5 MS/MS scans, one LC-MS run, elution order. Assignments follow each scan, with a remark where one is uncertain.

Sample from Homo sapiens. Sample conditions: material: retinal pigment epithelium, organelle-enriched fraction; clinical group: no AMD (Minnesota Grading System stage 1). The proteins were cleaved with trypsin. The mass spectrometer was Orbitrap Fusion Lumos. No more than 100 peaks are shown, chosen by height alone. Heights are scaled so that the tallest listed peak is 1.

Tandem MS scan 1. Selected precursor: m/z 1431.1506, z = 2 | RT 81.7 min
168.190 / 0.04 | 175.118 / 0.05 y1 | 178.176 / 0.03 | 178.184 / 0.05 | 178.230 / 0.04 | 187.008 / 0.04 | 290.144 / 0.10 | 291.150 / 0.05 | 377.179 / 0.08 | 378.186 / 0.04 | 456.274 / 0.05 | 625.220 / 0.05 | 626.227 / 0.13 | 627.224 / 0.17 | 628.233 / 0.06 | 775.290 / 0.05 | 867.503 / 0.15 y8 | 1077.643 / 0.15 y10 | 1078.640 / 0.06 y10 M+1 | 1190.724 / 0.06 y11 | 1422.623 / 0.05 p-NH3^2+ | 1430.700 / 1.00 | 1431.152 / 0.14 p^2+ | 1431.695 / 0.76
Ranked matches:
#1 NC(+57.02)GEIFC(+57.02)NAC(+57.02)SDNELPLPSSPKPVR (prob. 0.60)

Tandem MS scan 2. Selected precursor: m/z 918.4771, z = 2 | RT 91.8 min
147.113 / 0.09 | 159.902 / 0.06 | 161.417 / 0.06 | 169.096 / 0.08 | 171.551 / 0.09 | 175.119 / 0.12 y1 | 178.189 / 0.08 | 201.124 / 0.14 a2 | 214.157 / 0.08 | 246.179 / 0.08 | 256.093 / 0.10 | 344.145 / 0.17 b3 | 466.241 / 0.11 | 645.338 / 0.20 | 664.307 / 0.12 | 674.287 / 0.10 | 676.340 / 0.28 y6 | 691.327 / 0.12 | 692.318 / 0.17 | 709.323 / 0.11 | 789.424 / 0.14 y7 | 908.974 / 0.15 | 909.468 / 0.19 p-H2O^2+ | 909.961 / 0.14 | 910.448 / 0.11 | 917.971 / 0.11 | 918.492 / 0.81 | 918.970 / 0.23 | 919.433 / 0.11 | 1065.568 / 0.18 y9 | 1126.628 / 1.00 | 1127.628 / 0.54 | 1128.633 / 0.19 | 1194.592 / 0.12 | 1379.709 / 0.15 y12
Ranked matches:
#1 DIDIGKEYIIPSPGYR (prob. 0.90)
Mods: none
Bond coverage: 6 of 15
Protein match: ATP-binding cassette sub-family C member 5 (ABCC5, O15440)

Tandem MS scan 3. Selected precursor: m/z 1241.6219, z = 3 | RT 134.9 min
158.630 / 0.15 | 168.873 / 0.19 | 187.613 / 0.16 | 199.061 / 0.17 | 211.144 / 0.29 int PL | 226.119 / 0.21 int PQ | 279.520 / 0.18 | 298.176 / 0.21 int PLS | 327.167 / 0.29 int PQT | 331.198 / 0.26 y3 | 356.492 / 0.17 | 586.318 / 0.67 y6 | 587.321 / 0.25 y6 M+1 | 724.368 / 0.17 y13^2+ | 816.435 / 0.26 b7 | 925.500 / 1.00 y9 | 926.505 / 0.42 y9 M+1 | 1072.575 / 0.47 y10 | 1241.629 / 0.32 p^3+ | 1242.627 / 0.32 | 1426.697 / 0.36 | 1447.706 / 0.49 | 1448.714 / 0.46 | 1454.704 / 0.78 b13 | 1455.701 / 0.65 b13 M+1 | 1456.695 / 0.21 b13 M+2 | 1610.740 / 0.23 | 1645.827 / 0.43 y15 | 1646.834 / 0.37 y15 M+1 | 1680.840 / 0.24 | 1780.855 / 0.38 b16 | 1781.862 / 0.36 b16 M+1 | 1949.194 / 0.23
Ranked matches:
#1 SAPLYQRPGYYSAPQTPLSPTPMFFPLEPSAPSK (prob. 0.90)
Mods: none
Bond coverage: 9 of 33
Protein match: Bestrophin-1 (BEST1, O76090)

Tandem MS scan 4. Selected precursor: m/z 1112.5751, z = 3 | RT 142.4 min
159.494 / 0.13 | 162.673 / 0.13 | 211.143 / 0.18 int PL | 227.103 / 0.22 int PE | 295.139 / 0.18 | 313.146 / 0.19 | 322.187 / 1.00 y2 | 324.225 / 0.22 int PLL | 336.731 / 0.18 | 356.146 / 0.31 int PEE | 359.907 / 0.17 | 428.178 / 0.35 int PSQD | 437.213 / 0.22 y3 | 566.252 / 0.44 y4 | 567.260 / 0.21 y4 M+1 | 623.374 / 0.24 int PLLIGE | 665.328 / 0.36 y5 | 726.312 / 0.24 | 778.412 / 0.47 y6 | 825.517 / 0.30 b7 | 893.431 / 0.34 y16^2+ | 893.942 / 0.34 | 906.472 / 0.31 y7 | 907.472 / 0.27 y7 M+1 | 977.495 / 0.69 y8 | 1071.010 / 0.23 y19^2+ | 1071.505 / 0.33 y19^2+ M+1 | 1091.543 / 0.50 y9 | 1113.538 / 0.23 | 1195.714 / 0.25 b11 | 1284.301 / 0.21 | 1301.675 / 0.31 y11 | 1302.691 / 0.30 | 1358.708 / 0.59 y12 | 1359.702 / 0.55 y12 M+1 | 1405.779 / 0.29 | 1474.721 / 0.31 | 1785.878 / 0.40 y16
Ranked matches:
#1 FLQPLLIGELAPEEPSQDGPLNAQLVEDFR (prob. 0.90)
Mods: none
Bond coverage: 13 of 29
Protein match: Fatty acid desaturase 3 (FADS3, Q9Y5Q0)

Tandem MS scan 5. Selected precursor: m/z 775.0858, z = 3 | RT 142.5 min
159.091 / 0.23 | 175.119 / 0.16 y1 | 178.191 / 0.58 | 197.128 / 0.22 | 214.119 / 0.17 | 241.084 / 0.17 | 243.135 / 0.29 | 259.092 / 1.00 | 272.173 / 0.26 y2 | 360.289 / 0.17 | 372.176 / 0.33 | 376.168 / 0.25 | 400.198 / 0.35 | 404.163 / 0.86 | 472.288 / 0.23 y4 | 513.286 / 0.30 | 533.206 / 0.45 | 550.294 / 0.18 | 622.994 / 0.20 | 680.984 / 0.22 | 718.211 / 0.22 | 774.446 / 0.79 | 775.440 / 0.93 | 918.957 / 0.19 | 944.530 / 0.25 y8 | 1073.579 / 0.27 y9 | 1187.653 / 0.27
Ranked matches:
#1 DKHPSLFQALLEMDLLTVPR (prob. 0.90)
Mods: none
Bond coverage: 5 of 19
Protein match: Protein sel-1 homolog 3 (SEL1L3, Q68CR1)